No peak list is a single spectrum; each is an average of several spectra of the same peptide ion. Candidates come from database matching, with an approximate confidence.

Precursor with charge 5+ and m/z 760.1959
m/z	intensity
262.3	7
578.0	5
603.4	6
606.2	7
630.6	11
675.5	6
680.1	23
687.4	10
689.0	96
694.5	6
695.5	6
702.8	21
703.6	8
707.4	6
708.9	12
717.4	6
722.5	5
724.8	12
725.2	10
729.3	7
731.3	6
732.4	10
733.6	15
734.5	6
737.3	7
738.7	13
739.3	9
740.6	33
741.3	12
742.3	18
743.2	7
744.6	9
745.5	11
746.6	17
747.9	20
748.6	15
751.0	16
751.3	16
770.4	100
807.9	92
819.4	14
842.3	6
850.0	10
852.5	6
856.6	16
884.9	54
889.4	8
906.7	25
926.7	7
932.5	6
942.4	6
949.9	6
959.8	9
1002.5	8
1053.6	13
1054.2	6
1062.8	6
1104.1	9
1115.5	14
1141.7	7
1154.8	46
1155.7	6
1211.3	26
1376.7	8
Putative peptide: LLVHAVSEHVENAGVHSGDATIALPPYSLSEDILSR (prob. 90%)
Modifications: none | Calculated mass: 3795.9432 Da | Backbone bonds with an ion: 10 of 35 | Protein: Carbamoyl phosphate synthase arginine-specific large chain, mitochondrial (arg4, O94313) | Protein's organism: Schizosaccharomyces pombe
Peak identities: 770.4 [b23+++], 689.0 [y12++], 807.9 [b24+++], 1154.8 [b23++], 740.6 [b22-H2O+++], 1211.3 [b24++], 746.6 [b22+++], 819.4 [y7+], 708.9 [b21+++], 745.5 [y13++], 732.4 [y6+], 1104.1 [b32+++], 1002.5 [y9-NH3+], 1376.7 [y12+], 262.3 [y2+], 1062.8 [b21++], 603.4 [y5+], 932.5 [y8+]

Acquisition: organism=Schizosaccharomyces pombe. The experiment used CID for fragmentation. Low-resolution MS/MS; allow 0.5 m/z on fragment masses.